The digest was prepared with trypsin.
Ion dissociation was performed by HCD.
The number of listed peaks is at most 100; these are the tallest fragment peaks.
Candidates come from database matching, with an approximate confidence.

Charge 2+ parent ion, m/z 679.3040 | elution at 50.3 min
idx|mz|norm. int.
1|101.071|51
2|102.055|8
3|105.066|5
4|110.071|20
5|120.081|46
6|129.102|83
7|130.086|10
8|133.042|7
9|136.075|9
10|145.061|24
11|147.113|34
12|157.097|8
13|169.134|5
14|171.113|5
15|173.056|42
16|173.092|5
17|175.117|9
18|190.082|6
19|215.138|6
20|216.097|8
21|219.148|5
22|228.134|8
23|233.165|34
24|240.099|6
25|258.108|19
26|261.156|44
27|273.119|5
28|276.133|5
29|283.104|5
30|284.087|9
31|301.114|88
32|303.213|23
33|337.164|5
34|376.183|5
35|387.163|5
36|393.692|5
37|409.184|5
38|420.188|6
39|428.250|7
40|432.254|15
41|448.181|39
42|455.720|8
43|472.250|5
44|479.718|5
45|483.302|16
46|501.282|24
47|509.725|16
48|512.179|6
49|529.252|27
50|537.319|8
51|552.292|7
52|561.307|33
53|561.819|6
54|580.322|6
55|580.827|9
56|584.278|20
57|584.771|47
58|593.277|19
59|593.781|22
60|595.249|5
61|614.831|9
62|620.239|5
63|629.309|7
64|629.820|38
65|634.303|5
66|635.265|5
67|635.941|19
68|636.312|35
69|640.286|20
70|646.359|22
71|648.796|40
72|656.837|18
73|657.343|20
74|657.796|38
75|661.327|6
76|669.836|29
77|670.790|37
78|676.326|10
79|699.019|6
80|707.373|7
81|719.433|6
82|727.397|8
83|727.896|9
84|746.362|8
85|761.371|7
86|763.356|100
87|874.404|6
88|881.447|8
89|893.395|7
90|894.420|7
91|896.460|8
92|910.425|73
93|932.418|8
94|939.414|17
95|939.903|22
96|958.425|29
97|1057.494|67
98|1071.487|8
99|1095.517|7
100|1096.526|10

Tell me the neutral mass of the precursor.
1356.593 Da, from (m/z − 1.00728) × 2.

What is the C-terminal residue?
Lysine (K).

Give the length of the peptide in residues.
Length: 10 residues.

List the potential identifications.
[+43.0058]-EQFFSDEERK (confidence 99%)

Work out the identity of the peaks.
{"immonium Q": 101.071, "immonium E": 102.055, "immonium F": 120.081, "y1-H2O": 129.102, "y1-NH3": 130.086, "a1": 145.061, "y1": 147.113, "b1": 173.056, "a2": 273.119, "internal QF": 276.133, "b2-H2O": 283.104, "b2-NH3": 284.087, "b2": 301.114, "y2": 303.213, "a3": 420.188, "y3": 432.254, "b3": 448.181, "y7++": 455.720, "y8++": 529.252, "y9-H2O++": 584.278, "y9-NH3++": 584.771, "y9++": 593.277, "y9++ iso1": 593.781, "b4": 595.249, "prec-NH3++": 670.790, "y5": 676.326, "y6": 763.356, "y7-NH3": 893.395, "y7": 910.425, "y8": 1057.494}

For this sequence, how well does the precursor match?
We calculate m/z 679.3046, so the error is -0.9 ppm.

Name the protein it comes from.
Mis18-binding protein 1 (MIS18BP1, Q6P0N0), residues 630 to 639.

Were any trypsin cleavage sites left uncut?
missed=1; after R9.